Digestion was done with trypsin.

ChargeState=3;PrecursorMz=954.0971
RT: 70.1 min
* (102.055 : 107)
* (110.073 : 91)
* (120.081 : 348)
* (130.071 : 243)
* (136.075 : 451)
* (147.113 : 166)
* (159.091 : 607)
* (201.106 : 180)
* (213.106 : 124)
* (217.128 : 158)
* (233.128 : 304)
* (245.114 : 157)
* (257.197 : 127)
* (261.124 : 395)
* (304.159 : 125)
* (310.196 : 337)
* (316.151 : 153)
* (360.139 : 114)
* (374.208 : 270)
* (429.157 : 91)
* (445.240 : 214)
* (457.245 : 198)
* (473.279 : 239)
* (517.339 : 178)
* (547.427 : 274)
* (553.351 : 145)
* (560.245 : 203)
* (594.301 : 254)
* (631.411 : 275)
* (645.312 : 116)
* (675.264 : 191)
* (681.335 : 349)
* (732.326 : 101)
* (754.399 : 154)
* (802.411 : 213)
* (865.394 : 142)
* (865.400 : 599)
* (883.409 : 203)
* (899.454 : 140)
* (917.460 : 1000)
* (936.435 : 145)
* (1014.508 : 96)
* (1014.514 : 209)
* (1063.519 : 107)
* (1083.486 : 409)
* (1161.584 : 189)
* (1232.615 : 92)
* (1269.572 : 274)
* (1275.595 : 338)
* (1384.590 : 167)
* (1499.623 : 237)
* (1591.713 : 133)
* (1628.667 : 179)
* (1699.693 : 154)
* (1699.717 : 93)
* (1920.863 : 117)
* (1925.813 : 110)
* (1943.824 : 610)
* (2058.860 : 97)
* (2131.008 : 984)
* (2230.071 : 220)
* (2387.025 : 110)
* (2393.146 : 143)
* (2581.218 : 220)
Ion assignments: 147.113 (y1 +K) | 457.245 (y3 +FY) | 594.301 (y4 +H) | 681.335 (y5 +S) | 883.409 (y6 +W(+15.99)) | 1083.486 (y8 +EA) | 1269.572 (y9 +W) | 1384.590 (y10 +D) | 1499.623 (y11 +D) | 1628.667 (y12 +E) | 1699.693 (y13 +A) | 1943.824 (y15 +PF) | 2058.860 (y16 +D) | 261.124 (b2 +YP) | 374.208 (b3 +I) | 473.279 (b4 +V) | 917.460 (b8) | 1014.514 (b9 +P) | 1161.584 (b10 +F) | 1232.615 (b11 +A) | 1591.713 (b14 +EDD) | 865.400 (y6-H2O) | 936.435 (y7-H2O) | 1925.813 (y15-H2O) | 899.454 (b8-H2O) | 233.128 (a2) | 675.264 (PFAEDD internal) | 102.055 (imm E) | 110.073 (imm H) | 120.081 (imm F) | 136.075 (imm Y) | 159.091 (imm W)
ID: YPIVSIEDPFAEDDWEAW(+15.99)SHFYK (0.90)
Modifications: oxidation on W18
Mass error: -0.3 ppm
Cleavages seen: 17 of 22
Observed mass: 2859.269 Da